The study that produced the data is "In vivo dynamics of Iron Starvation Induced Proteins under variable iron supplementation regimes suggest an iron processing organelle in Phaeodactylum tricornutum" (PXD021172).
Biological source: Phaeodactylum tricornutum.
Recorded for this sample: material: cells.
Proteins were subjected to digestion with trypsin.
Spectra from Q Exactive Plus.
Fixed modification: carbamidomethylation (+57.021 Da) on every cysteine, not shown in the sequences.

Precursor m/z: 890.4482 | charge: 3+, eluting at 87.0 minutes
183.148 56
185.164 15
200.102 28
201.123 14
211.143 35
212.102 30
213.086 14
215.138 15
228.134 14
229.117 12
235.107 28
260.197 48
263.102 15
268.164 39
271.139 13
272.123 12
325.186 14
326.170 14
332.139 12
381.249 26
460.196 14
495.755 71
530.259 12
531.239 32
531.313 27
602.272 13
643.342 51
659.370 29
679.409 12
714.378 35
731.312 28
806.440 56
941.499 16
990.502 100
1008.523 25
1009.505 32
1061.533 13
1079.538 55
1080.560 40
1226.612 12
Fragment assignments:
183.148,int(PL-CO)
200.102,int(AQ)
211.143,int(PL)
213.086,int(DP)
228.134,int(QV)
235.107,a2
260.197,y2
263.102,b2
268.164,int(PLG)
271.139,int(QAA)
272.123,int(AAE)
326.170,int(DPL)
381.249,int(PLGL)
495.755,y8-H2O^2+
530.259,b5
531.313,y5
643.342,b6
659.370,y6
714.378,b7
806.440,y7
941.499,b9
990.502,y8-H2O
1008.523,y8
1061.533,y9-H2O
1079.538,y9
1226.612,y10
Putative peptide: FDPLGLAQVGSEQTFAW(+15.99)FQAAELK
Confidence: 90%
Alternative assignments: none close
Formula: C124H181N29O37
Matched intensity: 75%
Cleavages seen: 12 of 23
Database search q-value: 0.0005
From protein: Uncharacterized protein (PTTT1_LOCUS52891, A0A8J9XAA0)
Position in protein: 23-46
Order not fixed by the main ion series: F1-D2, P3-G5, Q8-V9, G10-T14, A20-E22, L23-K24